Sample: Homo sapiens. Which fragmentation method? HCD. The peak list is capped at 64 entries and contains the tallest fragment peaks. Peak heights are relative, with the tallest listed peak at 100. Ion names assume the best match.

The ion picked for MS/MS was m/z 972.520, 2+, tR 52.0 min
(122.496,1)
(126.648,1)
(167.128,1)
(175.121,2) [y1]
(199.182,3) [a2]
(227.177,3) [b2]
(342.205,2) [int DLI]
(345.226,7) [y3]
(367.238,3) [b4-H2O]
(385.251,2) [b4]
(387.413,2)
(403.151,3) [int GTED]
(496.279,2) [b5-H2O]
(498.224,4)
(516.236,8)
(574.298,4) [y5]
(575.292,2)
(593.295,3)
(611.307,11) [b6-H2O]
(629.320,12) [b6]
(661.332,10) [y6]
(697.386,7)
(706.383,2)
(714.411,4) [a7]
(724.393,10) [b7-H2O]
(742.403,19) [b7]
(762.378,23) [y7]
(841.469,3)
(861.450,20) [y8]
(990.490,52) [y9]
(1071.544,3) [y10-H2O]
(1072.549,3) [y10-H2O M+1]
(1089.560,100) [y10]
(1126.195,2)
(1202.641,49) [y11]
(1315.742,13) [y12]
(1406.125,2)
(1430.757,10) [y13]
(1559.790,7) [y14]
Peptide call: ILGTEDLIVEVTSNDAVR
Chance of being right: 99%
PTMs: none
Monoisotopic mass: 1943.0211 Da
Observed mass: 1943.025 Da